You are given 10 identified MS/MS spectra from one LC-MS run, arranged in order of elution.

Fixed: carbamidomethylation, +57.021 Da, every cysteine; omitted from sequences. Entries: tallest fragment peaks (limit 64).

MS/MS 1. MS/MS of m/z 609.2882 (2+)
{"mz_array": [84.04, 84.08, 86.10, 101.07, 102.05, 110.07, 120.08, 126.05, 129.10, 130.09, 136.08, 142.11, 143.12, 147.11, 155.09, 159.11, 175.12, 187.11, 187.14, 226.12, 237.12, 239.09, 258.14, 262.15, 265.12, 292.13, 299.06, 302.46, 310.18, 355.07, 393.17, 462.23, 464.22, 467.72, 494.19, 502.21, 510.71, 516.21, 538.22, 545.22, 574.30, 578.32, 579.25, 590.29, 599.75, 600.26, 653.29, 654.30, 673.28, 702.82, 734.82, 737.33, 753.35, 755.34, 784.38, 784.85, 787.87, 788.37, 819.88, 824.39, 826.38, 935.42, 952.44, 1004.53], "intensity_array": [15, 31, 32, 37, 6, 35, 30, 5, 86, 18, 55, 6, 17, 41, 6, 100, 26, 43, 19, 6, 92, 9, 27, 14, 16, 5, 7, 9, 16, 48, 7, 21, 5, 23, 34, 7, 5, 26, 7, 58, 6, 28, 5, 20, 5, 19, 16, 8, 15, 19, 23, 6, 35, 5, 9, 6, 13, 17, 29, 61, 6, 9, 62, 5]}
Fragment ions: y1+ +R at 175.12, y2+ +S at 262.15, y4+ +AE at 462.23, y5+ +Q at 590.29, y6+ +Y at 753.35, y7+ +A at 824.39, y8+ +Q at 952.44, b2+ +TY at 265.12, b3+ +Q at 393.17, b4+ +A at 464.22, b6+ +YQ at 755.34, b7+ +A at 826.38, y8-NH3+ at 935.42, y8-H2O++ at 467.72, b6-H2O+ at 737.33, a2+ at 237.12, prec-NH3++ at 600.26, imm(E-H2O) at 84.04, imm(Q) at 101.07, imm(E) at 102.05, imm(Y) at 136.08
ID: TYQAYQAESR at M+1
Estimated confidence: 99%
Formula: C52H77N15O19
Bond coverage: 8 of 9
Stretches of unproven order: T1-Y2

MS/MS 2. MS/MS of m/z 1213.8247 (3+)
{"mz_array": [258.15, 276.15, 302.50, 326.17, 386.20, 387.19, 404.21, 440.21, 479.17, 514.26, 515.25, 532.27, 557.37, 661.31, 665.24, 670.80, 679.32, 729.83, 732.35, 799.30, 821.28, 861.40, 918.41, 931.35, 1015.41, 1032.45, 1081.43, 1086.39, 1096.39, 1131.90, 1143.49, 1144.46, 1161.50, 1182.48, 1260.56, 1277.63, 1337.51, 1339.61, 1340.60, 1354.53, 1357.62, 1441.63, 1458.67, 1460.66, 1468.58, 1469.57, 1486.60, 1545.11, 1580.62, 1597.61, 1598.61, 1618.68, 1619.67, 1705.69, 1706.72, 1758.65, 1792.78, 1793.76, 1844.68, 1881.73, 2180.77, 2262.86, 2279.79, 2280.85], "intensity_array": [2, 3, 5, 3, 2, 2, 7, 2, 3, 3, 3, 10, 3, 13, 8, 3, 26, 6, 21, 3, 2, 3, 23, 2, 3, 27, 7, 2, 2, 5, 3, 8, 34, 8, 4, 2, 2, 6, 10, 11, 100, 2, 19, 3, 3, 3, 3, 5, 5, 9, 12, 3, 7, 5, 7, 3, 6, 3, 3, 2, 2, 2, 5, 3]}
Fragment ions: y2+ +EK at 276.15, y3+ +Q at 404.21, y4+ +Q at 532.27, y5+ +E at 661.31, y6+ +A at 732.35, y7+ +E at 861.40, y8+ +G at 918.41, y9+ +N at 1032.45, y10+ +E at 1161.50, y11+ +V at 1260.56, y12+ +P at 1357.62, y12++ at 679.32, y13+ +T at 1458.67, y13++ at 729.83, y14+ +C at 1618.68, y15+ +S at 1705.69, y16+ +S at 1792.78, y27++ at 1486.60, b4+ at 479.17, b6+ +AD at 665.24, b10+ at 1081.43, b11+ +T at 1182.48, b13+ +GD at 1354.53, b14+ +N at 1468.58, b15+ +E at 1597.61, b15++ at 799.30, b17+ +CS at 1844.68, b21+ at 2279.79, y2-H2O+ at 258.15, y3-H2O+ at 386.20, y3-NH3+ at 387.19, y4-H2O+ at 514.26, y4-NH3+ at 515.25, y9-NH3+ at 1015.41, y10-H2O+ at 1143.49, y10-NH3+ at 1144.46, y12-H2O+ at 1339.61, y12-NH3+ at 1340.60, y12-NH3++ at 670.80, y13-NH3+ at 1441.63, b8-H2O+ at 821.28, b13-NH3+ at 1337.51, b15-NH3+ at 1580.62, b21-NH3++ at 1131.90, internal-PVE at 326.17, internal-PVEN at 440.21, b15+ isotope at 1598.61, y14+ isotope at 1619.67
ID: SFEDADSSKNTGDNECSSSCTPVENGEAEQQEK at M+3
Estimated confidence: 99%
Formula: C141H218N42O67S2
Bond coverage: 22 of 32
Stretches of unproven order: S1-D4, A5-D6, S7-N10, G12-D13, C16-S17, E32-K33

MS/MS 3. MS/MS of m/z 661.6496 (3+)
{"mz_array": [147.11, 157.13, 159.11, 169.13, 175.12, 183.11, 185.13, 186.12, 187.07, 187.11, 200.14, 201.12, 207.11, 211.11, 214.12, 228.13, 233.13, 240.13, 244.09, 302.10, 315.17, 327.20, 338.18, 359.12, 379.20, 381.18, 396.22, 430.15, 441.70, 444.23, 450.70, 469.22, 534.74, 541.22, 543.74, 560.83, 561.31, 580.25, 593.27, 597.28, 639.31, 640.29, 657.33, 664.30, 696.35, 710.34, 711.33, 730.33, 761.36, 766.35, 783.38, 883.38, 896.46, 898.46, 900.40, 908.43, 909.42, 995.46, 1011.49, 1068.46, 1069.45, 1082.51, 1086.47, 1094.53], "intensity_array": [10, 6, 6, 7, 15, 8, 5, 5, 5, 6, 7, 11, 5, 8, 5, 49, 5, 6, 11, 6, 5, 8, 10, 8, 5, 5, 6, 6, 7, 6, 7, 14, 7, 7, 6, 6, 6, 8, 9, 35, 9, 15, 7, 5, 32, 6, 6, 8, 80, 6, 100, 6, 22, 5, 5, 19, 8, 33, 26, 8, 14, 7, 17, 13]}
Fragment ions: y1+ +R at 175.12, y2+ +Y at 338.18, y3+ +M at 469.22, y4+ +Q at 597.28, y5+ +V at 696.35, y6+ +S at 783.38, y7+ +I at 896.46, y8+ +D at 1011.49, b6+ at 657.33, b9+ +AGD at 900.40, b9++ at 450.70, b11+ +AD at 1086.47, b11++ at 543.74, y4-NH3+ at 580.25, y6-NH3+ at 766.35, b2-NH3+ at 240.13, b6-H2O+ at 639.31, b6-NH3+ at 640.29, b7-H2O+ at 710.34, b7-NH3+ at 711.33, b9-NH3+ at 883.38, b9-H2O++ at 441.70, b11-H2O+ at 1068.46, b11-NH3+ at 1069.45, b11-H2O++ at 534.74, internal-SV-CO at 159.11, internal-IS-H2O at 183.11, internal-DA at 187.07, internal-SV at 187.11, internal-VQ-CO at 200.14, internal-IS at 201.12, internal-VQ at 228.13, internal-AGD at 244.09, internal-DAD at 302.10, internal-KDA at 315.17, internal-GDAD at 359.12
ID: QKDADVAGDADISVQMYR at M+1
Estimated confidence: 99%
Formula: C82H132N24O31S
Bond coverage: 10 of 17
Stretches of unproven order: Q1-V6, A7-D9

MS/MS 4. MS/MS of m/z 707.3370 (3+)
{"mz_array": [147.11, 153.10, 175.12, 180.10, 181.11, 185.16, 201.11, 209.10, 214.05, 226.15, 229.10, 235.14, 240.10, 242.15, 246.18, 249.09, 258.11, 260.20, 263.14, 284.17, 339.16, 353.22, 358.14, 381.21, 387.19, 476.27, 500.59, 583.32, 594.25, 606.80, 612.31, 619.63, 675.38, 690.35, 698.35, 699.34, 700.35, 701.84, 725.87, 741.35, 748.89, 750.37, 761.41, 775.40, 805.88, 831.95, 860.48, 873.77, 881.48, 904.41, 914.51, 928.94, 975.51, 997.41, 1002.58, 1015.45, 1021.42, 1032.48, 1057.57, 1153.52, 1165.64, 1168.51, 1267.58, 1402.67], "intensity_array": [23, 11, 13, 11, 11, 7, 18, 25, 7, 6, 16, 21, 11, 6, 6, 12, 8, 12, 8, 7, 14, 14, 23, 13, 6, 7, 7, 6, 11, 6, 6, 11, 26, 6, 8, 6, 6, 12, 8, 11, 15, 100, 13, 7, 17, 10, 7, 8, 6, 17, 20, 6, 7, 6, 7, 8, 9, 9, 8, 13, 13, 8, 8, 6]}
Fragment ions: y1+ +R at 175.12, y6+ at 761.41, y6++ at 381.21, y7+ +V at 860.48, y8+ +D at 975.51, y12+ at 1402.67, y12++ at 701.84, y13++ +P at 750.37, y16++ +PME at 928.94, y16+++ at 619.63, b2+ +VY at 263.14, y14-H2O++ at 805.88, a2+ at 235.14, internal-PME at 358.14
ID: VYPMEPPNDTDVDETIKR at M+1
Estimated confidence: 90%
Formula: C91H143N23O33S
Bond coverage: 7 of 17
Stretches of unproven order: V1-Y2, P3-E5, P7-T10, D13-K17

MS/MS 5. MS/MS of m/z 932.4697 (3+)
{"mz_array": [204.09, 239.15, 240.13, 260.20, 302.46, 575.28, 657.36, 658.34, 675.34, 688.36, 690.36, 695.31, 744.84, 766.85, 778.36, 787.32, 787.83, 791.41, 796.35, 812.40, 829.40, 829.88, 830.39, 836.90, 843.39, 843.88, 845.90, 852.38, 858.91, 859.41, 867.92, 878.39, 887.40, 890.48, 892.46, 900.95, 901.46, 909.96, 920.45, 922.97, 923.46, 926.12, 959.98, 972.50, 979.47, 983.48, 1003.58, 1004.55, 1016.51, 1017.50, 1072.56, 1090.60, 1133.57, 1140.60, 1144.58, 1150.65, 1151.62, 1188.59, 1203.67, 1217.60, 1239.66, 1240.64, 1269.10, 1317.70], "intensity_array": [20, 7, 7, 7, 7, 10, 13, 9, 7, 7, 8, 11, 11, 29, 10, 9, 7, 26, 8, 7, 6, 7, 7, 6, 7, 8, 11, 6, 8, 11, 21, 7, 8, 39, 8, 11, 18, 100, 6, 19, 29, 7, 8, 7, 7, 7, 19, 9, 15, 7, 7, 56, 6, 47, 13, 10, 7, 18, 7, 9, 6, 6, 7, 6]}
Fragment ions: y2+ +LK at 260.20, y6+ at 690.36, y7+ +T at 791.41, y8+ +V at 890.48, y9+ +I at 1003.58, y10+ +S at 1090.60, y11+ +I at 1203.67, y22++ at 1269.10, b7+ at 829.40, b14++ at 852.38, y15-NH3++ at 830.39, b2-H2O+ at 239.15, b2-NH3+ at 240.13, b7-NH3+ at 812.40, b13-NH3++ at 787.32, b14-H2O++ at 843.39, b14-NH3++ at 843.88, b15-NH3++ at 887.40, prec-NH3+++ at 926.12
ID: QKGDTWLKCDDENISIVTSEDVLK at M+2
Estimated confidence: 90%
Formula: C119H193N31O44S
Bond coverage: 9 of 23
Stretches of unproven order: Q1-K2, G3-L7, K8-N13, S19-V22, L23-K24

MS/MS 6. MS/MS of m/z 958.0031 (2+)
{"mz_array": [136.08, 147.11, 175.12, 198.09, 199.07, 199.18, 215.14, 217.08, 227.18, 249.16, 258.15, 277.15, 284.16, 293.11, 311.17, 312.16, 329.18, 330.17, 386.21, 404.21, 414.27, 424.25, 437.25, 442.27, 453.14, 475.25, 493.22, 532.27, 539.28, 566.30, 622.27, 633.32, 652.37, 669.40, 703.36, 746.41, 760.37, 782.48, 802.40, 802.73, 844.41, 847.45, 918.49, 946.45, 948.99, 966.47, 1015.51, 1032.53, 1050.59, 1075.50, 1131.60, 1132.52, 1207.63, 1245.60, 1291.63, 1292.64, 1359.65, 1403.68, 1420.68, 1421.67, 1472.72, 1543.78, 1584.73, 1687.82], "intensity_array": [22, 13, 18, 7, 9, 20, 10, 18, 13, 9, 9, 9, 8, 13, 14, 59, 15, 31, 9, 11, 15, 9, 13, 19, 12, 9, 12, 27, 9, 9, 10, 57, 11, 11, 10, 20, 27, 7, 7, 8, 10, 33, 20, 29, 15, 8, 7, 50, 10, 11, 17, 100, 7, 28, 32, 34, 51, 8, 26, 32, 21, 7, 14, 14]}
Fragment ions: y1+ +R at 175.12, y3+ +YV at 437.25, y4+ +E at 566.30, y5+ +H at 703.36, y6+ +G at 760.37, y7+ +W at 946.45, y8+ +E at 1075.50, y9+ +G at 1132.52, y10+ +I at 1245.60, y11+ +N at 1359.65, y12+ +L at 1472.72, y13+ +A at 1543.78, y15+ +GS at 1687.82, y15++ at 844.41, b2+ +IL at 227.18, b5+ +GSA at 442.27, b7+ +LN at 669.40, b8+ +I at 782.48, b5-H2O+ at 424.25, b7-NH3+ at 652.37, a2+ at 199.18, a5+ at 414.27, prec-NH3++ at 948.99, internal-LGS at 258.15, internal-LGSA at 329.18, internal-SALN at 386.21, imm(Y) at 136.08
ID: ILGSALNIGEWGHEYVR at M+1
Estimated confidence: 99%
Formula: C87H132N24O25
Bond coverage: 13 of 16
Stretches of unproven order: G3-S4, Y15-V16

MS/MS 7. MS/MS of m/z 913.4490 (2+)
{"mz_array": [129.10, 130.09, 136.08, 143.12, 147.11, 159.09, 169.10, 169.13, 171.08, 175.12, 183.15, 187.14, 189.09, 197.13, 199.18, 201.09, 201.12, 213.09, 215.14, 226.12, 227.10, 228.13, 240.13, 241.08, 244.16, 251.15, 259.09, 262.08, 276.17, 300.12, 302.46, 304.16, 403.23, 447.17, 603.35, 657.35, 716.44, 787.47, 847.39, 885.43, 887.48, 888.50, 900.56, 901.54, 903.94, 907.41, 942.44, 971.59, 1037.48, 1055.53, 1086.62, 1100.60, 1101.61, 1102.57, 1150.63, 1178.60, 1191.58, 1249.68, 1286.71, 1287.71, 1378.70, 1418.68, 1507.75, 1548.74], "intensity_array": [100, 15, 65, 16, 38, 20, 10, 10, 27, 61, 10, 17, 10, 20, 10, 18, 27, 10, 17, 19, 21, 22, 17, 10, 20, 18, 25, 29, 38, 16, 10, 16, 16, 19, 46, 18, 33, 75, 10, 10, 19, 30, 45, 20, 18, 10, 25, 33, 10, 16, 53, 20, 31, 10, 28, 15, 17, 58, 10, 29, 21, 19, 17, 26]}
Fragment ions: y1+ +R at 175.12, y2+ +E at 304.16, y3+ +V at 403.23, y5+ +TV at 603.35, y6+ +I at 716.44, y7+ +A at 787.47, y8+ +L at 900.56, y9+ +A at 971.59, y10+ +D at 1086.62, y11+ +Y at 1249.68, y12+ +E at 1378.70, y13+ +E at 1507.75, b2+ +ST at 189.09, b4+ +EE at 447.17, b2-H2O+ at 171.08, b3-H2O+ at 300.12, prec-H2O++ at 903.94, internal-IT-CO at 187.14, internal-IT-H2O at 197.13, internal-TV at 201.12, internal-IT at 215.14, internal-EE-H2O at 241.08, internal-EE at 259.09, imm(Y) at 136.08
ID: STEEEYDALAITVVER at M+1
Estimated confidence: 99%
Formula: C78H125N19O31
Bond coverage: 13 of 15
Stretches of unproven order: S1-T2, T12-V13

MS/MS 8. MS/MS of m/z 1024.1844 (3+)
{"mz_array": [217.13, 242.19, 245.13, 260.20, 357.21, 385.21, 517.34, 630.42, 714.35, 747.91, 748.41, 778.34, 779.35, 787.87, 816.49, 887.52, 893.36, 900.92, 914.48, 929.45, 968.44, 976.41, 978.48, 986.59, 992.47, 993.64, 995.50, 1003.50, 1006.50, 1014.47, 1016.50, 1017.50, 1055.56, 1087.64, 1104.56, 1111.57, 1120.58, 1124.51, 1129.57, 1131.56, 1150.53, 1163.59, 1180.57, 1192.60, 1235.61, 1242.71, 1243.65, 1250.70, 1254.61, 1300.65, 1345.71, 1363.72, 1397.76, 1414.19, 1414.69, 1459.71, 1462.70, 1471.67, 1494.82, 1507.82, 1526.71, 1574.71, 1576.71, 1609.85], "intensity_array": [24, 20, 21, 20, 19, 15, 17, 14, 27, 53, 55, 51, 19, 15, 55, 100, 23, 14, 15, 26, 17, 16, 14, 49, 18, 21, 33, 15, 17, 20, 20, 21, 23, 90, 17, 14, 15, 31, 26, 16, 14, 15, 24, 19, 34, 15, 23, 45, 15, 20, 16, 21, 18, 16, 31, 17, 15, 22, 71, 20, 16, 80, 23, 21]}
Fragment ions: y2+ +LK at 260.20, y4+ +KE at 517.34, y5+ +I at 630.42, y7+ +GE at 816.49, y8+ +A at 887.52, y9+ +V at 986.59, y10+ +T at 1087.64, y11+ +Y at 1250.70, y12+ +F at 1397.76, y13+ +P at 1494.82, y13++ at 747.91, y14+ +D at 1609.85, y21++ at 1163.59, y23++ +SG at 1235.61, y26++ +DLE at 1414.19, b2+ +IK at 242.19, b3+ +D at 357.21, b9+ at 929.45, b10+ +S at 1016.50, b11+ +I at 1129.57, b14+ +NSE at 1459.71, b15+ +D at 1574.71, b15++ at 787.87, b11-H2O+ at 1111.57, b15-NH3++ at 779.35, b17-H2O++ at 900.92, prec-H2O+++ at 1017.50, internal-PF-CO at 217.13, internal-PF at 245.13, y13++ isotope at 748.41, y26++ isotope at 1414.69
ID: IKDLESGGESINSEDPFYTVAGEIKELK at M+2
Estimated confidence: 99%
Formula: C135H214N32O49
Bond coverage: 18 of 27
Stretches of unproven order: I1-K2, L4-E5, S6-G7, G8-E9, N12-E14, G22-E23, K25-E26, L27-K28

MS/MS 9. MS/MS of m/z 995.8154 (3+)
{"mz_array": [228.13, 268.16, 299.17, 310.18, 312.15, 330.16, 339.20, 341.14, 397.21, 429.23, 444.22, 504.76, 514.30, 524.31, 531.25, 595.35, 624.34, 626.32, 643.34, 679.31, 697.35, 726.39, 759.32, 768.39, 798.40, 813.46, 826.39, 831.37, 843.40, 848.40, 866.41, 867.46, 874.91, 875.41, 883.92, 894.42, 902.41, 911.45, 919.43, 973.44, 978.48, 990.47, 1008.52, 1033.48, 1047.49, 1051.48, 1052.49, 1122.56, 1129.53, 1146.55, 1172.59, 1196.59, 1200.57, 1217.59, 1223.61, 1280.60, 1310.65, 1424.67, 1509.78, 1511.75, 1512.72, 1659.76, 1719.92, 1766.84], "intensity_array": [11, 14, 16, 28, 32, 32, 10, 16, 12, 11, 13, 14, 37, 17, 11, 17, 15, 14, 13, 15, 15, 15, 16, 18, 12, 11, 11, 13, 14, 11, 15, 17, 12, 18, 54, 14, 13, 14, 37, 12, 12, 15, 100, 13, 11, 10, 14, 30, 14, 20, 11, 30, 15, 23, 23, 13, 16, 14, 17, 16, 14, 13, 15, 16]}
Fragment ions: y2+ +YK at 310.18, y4+ +TI at 524.31, y5+ +A at 595.35, y6+ +M at 726.39, y8+ +NA at 911.45, y9+ +P at 1008.52, y9++ at 504.76, y10+ +N at 1122.56, y11+ +T at 1223.61, y12+ +S at 1310.65, y13+ +N at 1424.67, y17+ at 1766.84, y17++ at 883.92, y18++ +A at 919.43, b3+ +AIN at 299.17, b8+ at 843.40, b9+ +F at 990.47, b10+ +G at 1047.49, b11+ +V at 1146.55, b12+ +A at 1217.59, y17-H2O++ at 874.91, y17-NH3++ at 875.41, b7-NH3+ at 679.31, b8-NH3+ at 826.39, b9-NH3+ at 973.44, b11-NH3+ at 1129.53, b12-NH3+ at 1200.57, internal-IN at 228.13, internal-VAP at 268.16, internal-NPE at 341.14
ID: AINPENGFFGVAPGTSNSTNPNAMATIYK at M+2
Estimated confidence: 99%
Formula: C131H199N35O43S
Bond coverage: 16 of 28
Stretches of unproven order: A1-N3, P4-F8, P13-S16, N22-A23, T26-I27, Y28-K29

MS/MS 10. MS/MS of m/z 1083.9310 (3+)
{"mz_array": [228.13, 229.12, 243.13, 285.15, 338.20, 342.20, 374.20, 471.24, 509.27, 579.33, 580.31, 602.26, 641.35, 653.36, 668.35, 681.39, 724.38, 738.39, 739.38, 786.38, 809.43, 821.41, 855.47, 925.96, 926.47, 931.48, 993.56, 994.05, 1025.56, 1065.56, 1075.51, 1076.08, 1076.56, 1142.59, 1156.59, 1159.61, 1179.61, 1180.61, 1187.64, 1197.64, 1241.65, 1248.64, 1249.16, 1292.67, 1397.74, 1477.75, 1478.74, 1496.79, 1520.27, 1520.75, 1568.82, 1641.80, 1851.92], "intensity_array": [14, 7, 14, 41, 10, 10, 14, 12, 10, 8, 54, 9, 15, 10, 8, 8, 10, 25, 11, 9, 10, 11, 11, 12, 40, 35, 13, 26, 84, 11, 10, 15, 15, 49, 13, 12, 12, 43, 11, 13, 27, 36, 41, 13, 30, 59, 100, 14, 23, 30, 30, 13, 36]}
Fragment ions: y5+ at 579.33, y7+ +ET at 809.43, y10+ +GYI at 1142.59, y11+ +V at 1241.65, y13+ +GV at 1397.74, y14+ +V at 1496.79, y19++ at 1025.56, y20++ +T at 1076.08, b2+ +EI at 243.13, b3+ +V at 342.20, b4+ +E at 471.24, b6+ +AV at 641.35, b8+ +TI at 855.47, y19-CH4SO++ at 993.56, b7-H2O+ at 724.38, internal-PPM[Oxidation]IVV at 653.36, y19-CH4SO++ isotope at 994.05
ID: EIVEAVTILETPPM[Oxidation]IVVGVVGYIETPHGLR at M+2
Estimated confidence: 85%
Formula: C148H243N35O44S
Bond coverage: 13 of 29
Stretches of unproven order: E1-I2, A5-V6, T7-I8, L9-E10, P12-V16, G18-V19, G21-I23, E24-T25, P26-R30

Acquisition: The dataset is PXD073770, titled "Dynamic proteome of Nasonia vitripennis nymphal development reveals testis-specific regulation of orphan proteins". Sample source (organism): Nasonia vitripennis. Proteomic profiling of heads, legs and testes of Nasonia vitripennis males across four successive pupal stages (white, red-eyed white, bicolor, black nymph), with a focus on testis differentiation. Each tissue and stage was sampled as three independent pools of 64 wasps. Enzyme used for proteolysis: trypsin. Spectra from Q Exactive HF.